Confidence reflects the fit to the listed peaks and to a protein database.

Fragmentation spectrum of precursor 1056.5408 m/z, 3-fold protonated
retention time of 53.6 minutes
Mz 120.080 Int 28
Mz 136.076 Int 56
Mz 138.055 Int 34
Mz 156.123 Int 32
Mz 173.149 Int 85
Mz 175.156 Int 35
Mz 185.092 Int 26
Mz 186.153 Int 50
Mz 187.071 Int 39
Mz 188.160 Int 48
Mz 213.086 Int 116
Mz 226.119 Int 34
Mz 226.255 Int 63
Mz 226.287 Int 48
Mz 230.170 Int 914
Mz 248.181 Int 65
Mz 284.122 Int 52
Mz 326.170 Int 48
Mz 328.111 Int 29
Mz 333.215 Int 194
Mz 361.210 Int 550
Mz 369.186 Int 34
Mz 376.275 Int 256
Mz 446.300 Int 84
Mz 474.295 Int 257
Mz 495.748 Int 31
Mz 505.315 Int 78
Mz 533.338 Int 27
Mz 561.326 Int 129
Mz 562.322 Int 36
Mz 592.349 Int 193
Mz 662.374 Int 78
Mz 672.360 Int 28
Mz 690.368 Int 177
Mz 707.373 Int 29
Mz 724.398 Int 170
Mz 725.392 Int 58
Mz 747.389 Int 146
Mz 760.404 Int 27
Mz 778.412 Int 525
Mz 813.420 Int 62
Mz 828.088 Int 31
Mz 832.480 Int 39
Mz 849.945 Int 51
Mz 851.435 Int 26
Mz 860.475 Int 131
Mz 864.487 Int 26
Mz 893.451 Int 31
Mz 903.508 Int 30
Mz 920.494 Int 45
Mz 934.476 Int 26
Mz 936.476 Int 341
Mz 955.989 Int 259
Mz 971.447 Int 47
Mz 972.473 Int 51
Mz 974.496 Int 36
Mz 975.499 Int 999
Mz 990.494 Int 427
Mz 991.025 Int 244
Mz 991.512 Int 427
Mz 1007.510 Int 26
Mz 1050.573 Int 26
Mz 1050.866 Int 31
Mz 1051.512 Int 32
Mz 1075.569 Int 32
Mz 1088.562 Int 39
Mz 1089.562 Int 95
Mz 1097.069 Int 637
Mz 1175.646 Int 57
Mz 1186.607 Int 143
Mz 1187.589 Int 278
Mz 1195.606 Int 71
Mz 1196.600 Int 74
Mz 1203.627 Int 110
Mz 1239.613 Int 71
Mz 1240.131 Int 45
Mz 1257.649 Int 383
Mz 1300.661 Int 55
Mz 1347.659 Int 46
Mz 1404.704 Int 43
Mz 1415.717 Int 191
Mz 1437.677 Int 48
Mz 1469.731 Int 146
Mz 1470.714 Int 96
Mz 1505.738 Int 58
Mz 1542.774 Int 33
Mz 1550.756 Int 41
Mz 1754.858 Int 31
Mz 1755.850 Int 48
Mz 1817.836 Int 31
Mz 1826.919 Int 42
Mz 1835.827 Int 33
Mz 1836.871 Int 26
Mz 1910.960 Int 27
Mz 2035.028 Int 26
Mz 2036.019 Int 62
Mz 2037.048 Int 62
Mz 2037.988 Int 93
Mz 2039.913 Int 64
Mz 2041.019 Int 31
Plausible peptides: {"(tmt)-MISEGLDPDLLERPDAPVPDGESEK(tmt)": "99%"}
Elemental formula: C131[13C]8H225N31[15N]2O48S
Precursor mass error: -3.3 ppm
Backbone bonds with an ion: 21 of 24
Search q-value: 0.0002
Source protein: WASH complex subunit 3 (WASHC3, Q9Y3C0)
Organism: Homo sapiens
Neutral mass: 3166.601 Da
Order not fixed by the main ion series: P8-D9, P14-D15, G21-E22
Labelled peaks:
y1: 376.275
y2: 505.315
y3: 592.349
y5: 778.412
y6: 893.451
y7: 990.494
y7++: 495.748
y8: 1089.562
y9: 1186.607
y10: 1257.649
y12: 1469.731
y13++: 813.420
y14: 1754.858
y15++: 934.476
y16++: 991.025
y18++: 1097.069
y21++: 1239.613
y23++: 1347.659
y24+++: 936.476
b1: 361.210
b2: 474.295
b3: 561.326
b4: 690.368
b5: 747.389
b6: 860.475
b7: 975.499
b9: 1187.589
b10: 1300.661
b12: 1542.774
b13++: 849.945
b15: 1910.960
b15++: 955.989
b16++: 991.512
b20++: 1195.606
y5-H2O: 760.404
y7-H2O: 972.473
y18-NH3++: 1088.562
b4-H2O: 672.360
a1: 333.215
a2: 446.300
a3: 533.338
a4: 662.374
a6: 832.480
precursor-NH3+++: 1050.866
DP-CO internal: 185.092
EG internal: 187.071
DP internal: 213.086
PDA internal: 284.122
LDP internal: 326.170
DPD internal: 328.111
RPD internal: 369.186
PDLLER internal: 724.398
cleaved tag: 230.170
y14 M+1: 1755.850

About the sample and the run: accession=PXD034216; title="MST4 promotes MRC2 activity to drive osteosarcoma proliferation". Taxonomy: Homo sapiens. The proteins had been digested by trypsin. Instrument: Orbitrap Fusion, HCD.